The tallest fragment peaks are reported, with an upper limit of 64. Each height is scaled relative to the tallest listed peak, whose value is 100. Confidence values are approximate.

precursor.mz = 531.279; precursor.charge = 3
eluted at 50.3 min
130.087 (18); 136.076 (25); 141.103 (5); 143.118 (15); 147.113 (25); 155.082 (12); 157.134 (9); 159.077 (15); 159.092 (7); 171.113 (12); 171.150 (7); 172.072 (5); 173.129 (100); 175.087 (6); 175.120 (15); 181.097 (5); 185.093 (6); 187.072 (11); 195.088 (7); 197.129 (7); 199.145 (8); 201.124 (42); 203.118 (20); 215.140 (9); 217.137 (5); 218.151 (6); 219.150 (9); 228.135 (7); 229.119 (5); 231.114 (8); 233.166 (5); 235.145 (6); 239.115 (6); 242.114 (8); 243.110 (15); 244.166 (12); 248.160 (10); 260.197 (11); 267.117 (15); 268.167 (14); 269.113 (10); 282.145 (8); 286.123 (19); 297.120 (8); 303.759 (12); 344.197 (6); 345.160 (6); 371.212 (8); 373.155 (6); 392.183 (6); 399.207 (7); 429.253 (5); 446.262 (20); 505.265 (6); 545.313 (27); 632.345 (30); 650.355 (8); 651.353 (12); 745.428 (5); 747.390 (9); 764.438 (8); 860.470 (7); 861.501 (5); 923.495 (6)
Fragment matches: [(130.087, "y1-NH3"), (143.118, "a2"), (147.113, "y1"), (171.113, "b2"), (260.197, "y2"), (545.313, "y5"), (632.345, "y6"), (745.428, "y7")]
Peptide call: VANGAFTGEISPGMIK
ID confidence: fairly confident
Also possible: none
Formula: C70H114N18O22S
Monoisotopic mass: 1590.8076 Da
Backbone bonds with an ion: 6 of 15
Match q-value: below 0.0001

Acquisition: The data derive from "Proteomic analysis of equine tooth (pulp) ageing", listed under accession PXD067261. This sample is of Equus caballus origin. Sample conditions: material: dental pulp of cheek tooth; extract: guanidine hydrochloride extract. Digestion of the proteins employed trypsin. The mass spectrometer was Q Exactive HF.